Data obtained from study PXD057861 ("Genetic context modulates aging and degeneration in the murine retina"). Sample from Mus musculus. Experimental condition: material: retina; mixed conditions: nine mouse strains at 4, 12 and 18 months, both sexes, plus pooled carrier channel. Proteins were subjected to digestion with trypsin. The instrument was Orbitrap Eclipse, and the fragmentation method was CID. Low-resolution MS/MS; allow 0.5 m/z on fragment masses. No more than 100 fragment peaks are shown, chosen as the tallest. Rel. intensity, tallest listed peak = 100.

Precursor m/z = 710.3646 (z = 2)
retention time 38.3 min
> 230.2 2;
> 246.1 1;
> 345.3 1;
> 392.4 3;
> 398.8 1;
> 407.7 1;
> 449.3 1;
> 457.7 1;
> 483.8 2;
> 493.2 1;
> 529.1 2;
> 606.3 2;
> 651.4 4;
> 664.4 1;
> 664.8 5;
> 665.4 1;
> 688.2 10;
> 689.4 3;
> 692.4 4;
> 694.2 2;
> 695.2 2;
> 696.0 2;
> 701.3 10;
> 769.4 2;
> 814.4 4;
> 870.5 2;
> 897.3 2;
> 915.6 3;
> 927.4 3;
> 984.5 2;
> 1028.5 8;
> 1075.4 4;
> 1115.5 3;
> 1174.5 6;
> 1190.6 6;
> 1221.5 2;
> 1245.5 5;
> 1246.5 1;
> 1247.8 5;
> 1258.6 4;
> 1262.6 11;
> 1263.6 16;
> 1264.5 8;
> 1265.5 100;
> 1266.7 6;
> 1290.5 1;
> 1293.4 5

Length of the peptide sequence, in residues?
10 residues.

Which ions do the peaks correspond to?
mz,ion
246.1,y2
392.4,b1
606.3,y5
651.4,b4
701.3,precursor-H2O²⁺
769.4,y6
814.4,b5
897.3,b6-H2O
915.6,b6
927.4,y8
1028.5,y9
1075.4,b7
1174.5,b8
1245.5,b9
1246.5,b9+i

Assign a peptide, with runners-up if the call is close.
#1 (+304.21)-STGTYTC(+57.02)VAR, 99%

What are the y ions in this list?
y2, y5, y6, y8 and y9.

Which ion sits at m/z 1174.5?
The peak at m/z 1174.5 is b8: the first 8 residues (STGTYTCV), charge 1+.

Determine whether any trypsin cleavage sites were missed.
Missed sites: 0.